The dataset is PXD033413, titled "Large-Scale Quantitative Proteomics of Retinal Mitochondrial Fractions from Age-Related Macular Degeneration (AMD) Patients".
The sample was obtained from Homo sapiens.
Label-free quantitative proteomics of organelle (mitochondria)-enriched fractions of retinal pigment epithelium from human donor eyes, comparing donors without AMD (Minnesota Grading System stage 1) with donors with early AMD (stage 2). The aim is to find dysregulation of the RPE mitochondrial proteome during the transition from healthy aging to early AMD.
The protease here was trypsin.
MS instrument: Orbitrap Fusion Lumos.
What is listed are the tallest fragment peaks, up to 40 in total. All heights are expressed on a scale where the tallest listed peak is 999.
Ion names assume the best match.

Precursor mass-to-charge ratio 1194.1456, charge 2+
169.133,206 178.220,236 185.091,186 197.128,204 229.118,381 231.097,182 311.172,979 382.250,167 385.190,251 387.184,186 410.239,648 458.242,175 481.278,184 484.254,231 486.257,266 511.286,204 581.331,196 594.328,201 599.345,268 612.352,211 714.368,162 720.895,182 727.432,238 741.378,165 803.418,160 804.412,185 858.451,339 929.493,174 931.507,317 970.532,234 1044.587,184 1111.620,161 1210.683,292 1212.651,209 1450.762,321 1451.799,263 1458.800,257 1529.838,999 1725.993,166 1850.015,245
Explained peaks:
ion	m/z
y8	858.451
y9 +A	929.493
b2 +VE	229.118
b4 +TG	387.184
b5 +V	486.257
b6 +L	599.345
b7 +K	727.432
b11	1111.620
b12 +V	1210.683
b14 +TF	1458.800
b15 +A	1529.838
b6-18	581.331
b14-18^2+	720.895
int PVN	311.172
int PGMV	385.190
int PVNV	410.239
int PVNVT	511.286
Rank 1: VETGVLKPGMVVTFAPVNVTTEV
Probability: 90%
Explained intensity: 56%
Bond coverage: 9 of 22
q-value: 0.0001
Neutral mass: 2386.277 Da
Termini: one end was not made by the enzyme
Order not fixed by the main ion series: V1-E2, T3-G4, P8-V11, T13-F14, P16-V23